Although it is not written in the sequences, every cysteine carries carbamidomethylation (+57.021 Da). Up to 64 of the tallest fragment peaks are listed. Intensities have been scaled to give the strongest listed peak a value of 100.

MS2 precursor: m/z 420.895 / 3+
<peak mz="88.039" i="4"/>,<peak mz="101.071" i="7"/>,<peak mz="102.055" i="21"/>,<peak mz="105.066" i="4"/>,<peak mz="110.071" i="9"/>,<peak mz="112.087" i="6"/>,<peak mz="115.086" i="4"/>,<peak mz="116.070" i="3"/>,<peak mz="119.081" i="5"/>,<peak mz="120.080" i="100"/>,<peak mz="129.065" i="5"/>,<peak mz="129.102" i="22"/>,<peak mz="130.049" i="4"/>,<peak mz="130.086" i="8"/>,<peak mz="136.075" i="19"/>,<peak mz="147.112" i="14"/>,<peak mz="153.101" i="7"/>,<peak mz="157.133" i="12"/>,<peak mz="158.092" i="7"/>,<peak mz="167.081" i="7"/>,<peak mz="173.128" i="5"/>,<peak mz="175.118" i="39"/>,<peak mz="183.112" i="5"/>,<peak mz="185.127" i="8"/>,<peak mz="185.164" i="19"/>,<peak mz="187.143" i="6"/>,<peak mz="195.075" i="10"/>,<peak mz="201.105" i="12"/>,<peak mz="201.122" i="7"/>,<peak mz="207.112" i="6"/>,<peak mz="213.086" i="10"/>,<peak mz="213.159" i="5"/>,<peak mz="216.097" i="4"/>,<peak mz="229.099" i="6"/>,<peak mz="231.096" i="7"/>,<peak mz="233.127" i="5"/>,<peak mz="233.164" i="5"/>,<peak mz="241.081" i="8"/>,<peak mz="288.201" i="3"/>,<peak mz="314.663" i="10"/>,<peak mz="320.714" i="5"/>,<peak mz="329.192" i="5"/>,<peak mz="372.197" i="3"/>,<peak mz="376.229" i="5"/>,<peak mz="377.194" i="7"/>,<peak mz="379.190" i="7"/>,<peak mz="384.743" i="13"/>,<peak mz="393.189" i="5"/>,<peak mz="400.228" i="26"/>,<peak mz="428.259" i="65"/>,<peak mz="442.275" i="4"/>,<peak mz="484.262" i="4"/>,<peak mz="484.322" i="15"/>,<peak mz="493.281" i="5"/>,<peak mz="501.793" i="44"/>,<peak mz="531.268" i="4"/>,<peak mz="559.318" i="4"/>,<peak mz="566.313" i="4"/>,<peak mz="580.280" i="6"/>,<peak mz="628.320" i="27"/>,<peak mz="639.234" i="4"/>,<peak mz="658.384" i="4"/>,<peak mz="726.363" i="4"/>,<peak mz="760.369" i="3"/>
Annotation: y1 = 175.118, y2 = 288.201, y4 = 484.322, y5(2+) = 320.714, y6(2+) = 384.743, y7(2+) = 428.259, y8(2+) = 501.793, y9(2+) = 566.313, y1-NH3 = 158.092, y6-NH3(2+) = 376.229, y8-NH3(2+) = 493.281, b2-H2O = 241.081, a1 = 102.055, a2 = 231.096, int(VL-CO) = 185.164, int(VL) = 213.159, int(SQ) = 216.097, int(SQR) = 372.197, immonium Q = 101.071, immonium R-NH3 = 112.087, immonium F = 120.080
ID: EEFSQRPVLR (99%)
Molecular formula: C55H89N17O17
Explained intensity: 53%
Backbone bonds with an ion: 8 of 9
Protein: Tripartite motif-containing protein 16-like (LOC115589545, A0A671UQ04)
Protein's organism: Sparus aurata
Observed mass: 1259.663 Da
Stretches of unproven order: P7-V8

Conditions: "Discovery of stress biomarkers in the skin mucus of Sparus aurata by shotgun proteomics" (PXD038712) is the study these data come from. The material is from Sparus aurata. Protease: trypsin. The experiment used Q Exactive as its mass spectrometer.